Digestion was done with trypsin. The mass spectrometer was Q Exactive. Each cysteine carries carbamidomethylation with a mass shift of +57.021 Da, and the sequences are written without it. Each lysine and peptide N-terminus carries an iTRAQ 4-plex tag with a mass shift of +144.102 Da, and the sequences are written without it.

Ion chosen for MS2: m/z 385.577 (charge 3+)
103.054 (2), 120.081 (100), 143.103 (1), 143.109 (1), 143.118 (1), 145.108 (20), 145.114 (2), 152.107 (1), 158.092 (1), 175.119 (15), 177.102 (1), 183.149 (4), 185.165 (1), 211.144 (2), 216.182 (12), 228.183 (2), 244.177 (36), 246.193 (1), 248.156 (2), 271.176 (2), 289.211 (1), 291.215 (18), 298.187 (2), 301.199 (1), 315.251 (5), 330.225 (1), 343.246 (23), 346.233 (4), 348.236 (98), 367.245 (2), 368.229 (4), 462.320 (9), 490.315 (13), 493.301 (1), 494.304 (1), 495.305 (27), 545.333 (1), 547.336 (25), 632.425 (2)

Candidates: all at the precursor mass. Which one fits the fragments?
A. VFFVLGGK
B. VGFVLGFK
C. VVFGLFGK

Result: C, VVFGLFGK.

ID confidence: 99%
Fragment annotation: Imm-F (120.081); intact tag (145.108); a1+ (216.182); b1+ (244.177); y3++ (248.156); y1+ (291.215); a2+ (315.251); y2-H2O+ (330.225); b2+ (343.246); y2+ (348.236); a3+ (462.320); b3+ (490.315); y3+ (495.305); b4+ (547.336)